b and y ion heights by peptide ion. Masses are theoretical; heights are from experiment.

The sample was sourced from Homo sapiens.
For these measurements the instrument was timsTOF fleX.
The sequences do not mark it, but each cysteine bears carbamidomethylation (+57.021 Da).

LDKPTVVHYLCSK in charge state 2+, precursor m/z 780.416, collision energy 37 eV
357.213 628 b3+
394.175 845 y3+
507.260 679 y4+
555.314 756 b5+
654.382 756 b6+
670.323 666 y5+
753.451 743 b7+
807.382 999 y6+
890.509 166 b8+
906.450 679 y7+
1203.619 320 y10+

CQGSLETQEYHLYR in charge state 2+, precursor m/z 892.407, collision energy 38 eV
289.096 891 b2+
451.266 783 y3+
546.234 270 b5+
776.324 720 b7+
1109.537 630 y8+
1196.489 999 b10+
1238.580 90 y9+
1495.718 486 y12+

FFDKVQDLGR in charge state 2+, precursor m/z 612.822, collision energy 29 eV
345.224 999 y3+
538.266 645 b4+
588.310 593 y5+
637.334 593 b5+
687.378 624 y6+
815.473 385 y7+
880.420 531 b7+
930.500 864 y8+
993.504 229 b8+
1077.569 593 y9+

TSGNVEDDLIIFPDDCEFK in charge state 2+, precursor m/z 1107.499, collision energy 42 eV
459.220 333 b5+
583.254 287 y4+
588.262 224 b6+
698.281 580 y5+
703.289 149 b7+
818.316 121 b8+
910.361 804 y7+
931.400 276 b9+
1044.484 609 b10+
1057.430 999 y8+
1157.568 75 b11+
1170.514 368 y9+
1283.598 287 y10+
1304.637 207 b12+
1516.717 190 b14+
1631.744 230 b15+

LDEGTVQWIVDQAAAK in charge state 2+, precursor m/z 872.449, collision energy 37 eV
218.150 780 y2+
358.161 180 b3+
360.224 484 y4+
415.182 702 b4+
488.283 718 y5+
516.230 999 b5+
603.310 648 y6+
615.298 937 b6+
702.378 531 y7+
743.357 429 b7+
815.462 304 y8+
929.436 437 b8+
1001.541 734 y9+
1042.520 437 b9+
1129.600 476 y10+
1141.589 546 b10+
1329.716 281 y12+
1384.674 187 b12+
1386.738 367 y13+

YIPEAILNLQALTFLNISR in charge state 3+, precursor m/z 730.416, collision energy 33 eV
489.278 333 y4+
574.287 542 b5+
581.833 594 y10++
602.362 548 y5+
638.375 561 y11++
687.371 235 b6+
749.430 457 y6+
800.455 359 b7+
850.478 646 y7+
914.498 65 b8+
957.046 999 y17++
963.562 581 y8+
1034.599 72 y9+
1155.641 405 b10+
1162.658 424 y10+
1226.678 313 b11+
1339.762 222 b12+

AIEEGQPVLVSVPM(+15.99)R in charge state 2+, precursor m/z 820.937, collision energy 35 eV
314.171 503 b3+
419.207 560 y3+
443.214 331 b4+
500.235 496 b5+
518.276 402 y4+
605.308 855 y5+
628.294 597 b6+
704.376 402 y6+
725.346 295 b7+
817.460 704 y7+
824.415 79 b8+
937.499 388 b9+
1013.581 597 y9+
1036.567 999 b10+
1123.599 783 b11+
1141.640 439 y10+
1198.661 280 y11+
1222.668 216 b12+
1327.704 273 y12+

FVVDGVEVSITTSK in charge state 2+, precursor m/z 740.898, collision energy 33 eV
234.145 590 y2+
247.144 437 b2+
335.193 381 y3+
346.213 527 b3+
436.240 881 y4+
461.239 333 b4+
518.261 444 b5+
549.324 472 y5+
617.329 513 b6+
636.356 569 y6+
735.425 416 y7+
746.372 160 b7+
845.440 389 b8+
864.467 985 y8+
932.472 69 b9+
963.536 583 y9+
1020.557 916 y10+
1045.556 409 b10+
1135.584 999 y11+
1146.604 381 b11+
1234.652 291 y12+

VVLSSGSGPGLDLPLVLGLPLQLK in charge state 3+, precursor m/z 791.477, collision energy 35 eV
312.228 781 b3+
543.314 465 b6+
595.897 989 y11++
598.392 860 y5+
652.439 999 y12++
687.367 208 b8+
711.476 504 y6+
768.498 643 y7+
841.441 673 b10+
881.582 465 y8+
944.069 524 y19++
954.525 831 b11+
980.650 514 y9+
987.585 594 y20++
1069.552 455 b12+
1182.636 247 b13+
1190.787 396 y11+

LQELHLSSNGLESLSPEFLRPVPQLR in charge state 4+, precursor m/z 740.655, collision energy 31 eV
371.193 735 b3+
411.229 962 b7++
511.767 654 b9++
540.278 889 b10++
596.820 426 b11++
627.870 896 y10++
661.341 786 b12++
676.396 521 y11++
704.857 478 b13++
709.436 309 y6+
719.912 529 y12++
734.420 500 b6+
761.399 617 b14++
776.454 999 y13++
804.915 485 b15++
819.970 470 y14++
884.491 624 y15++
908.484 404 b8+
941.033 463 y16++
1022.527 485 b9+
1079.548 375 b10+
1192.632 191 b11+

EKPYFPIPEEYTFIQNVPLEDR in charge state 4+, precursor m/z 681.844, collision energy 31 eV
290.146 688 y2+
315.166 456 y5++
532.273 331 y4+
542.293 543 y9++
629.325 999 y5+
665.329 404 b5+
697.337 419 b11++
728.394 72 y6+
762.382 383 b6+
812.404 424 y13++
821.395 357 b13++
842.437 186 y7+
875.466 362 b7+
876.926 274 y14++
877.937 383 b14++
925.452 212 y15++
941.967 202 b15++
970.495 290 y8+
972.519 595 b8+
998.988 233 b16++
1048.522 466 b17++
1083.579 352 y9+
1101.562 274 b9+

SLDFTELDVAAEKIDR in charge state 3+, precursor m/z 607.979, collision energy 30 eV
290.146 112 y2+
316.150 154 b3+
401.725 117 y7++
403.230 87 y3+
451.259 75 y8++
463.219 91 b4+
508.772 75 y9++
531.325 147 y4+
564.266 41 b5+
565.314 252 y10++
629.836 334 y11++
660.367 81 y5+
680.359 711 y12++
693.309 71 b6+
731.405 157 y6+
753.894 316 y13++
802.442 219 y7+
811.407 999 y14++
867.949 51 y15++
901.510 227 y8+
921.420 125 b8+
1016.537 243 y9+
1020.488 85 b9+
1129.621 51 y10+
1258.664 110 y11+
1359.711 76 y12+

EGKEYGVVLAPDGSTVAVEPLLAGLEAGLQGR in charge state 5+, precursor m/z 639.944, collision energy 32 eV
315.166 31 b3+
360.199 141 y3+
382.185 204 b7++
431.719 301 b8++
444.209 147 b4+
473.283 323 y4+
486.267 335 y10++
488.261 138 b9++
523.779 250 b10++
530.305 467 y5+
542.809 185 y11++
601.342 999 y6+
607.272 207 b5+
647.878 351 y13++
658.330 354 b13++
664.294 175 b6+
701.846 294 b14++
712.399 288 y14++
730.384 767 y7+
763.362 495 b7+
801.904 135 b16++
837.423 329 b17++
843.468 279 y8+
862.430 144 b8+
886.957 210 b18++
900.490 451 y9+
951.478 210 b19++
971.527 435 y10+
975.515 194 b9+
1000.005 194 b20++
1046.552 294 b10+
1084.611 604 y11+
1294.748 31 y13+
1315.653 88 b13+

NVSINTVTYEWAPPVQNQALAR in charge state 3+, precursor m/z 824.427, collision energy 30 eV
301.151 324 b3+
430.277 511 y4+
547.309 999 y10++
582.828 505 y11++
872.444 255 y15++
992.505 517 b9+
996.559 318 y9+
1093.611 221 y10+
1121.547 255 b10+
1378.664 409 b12+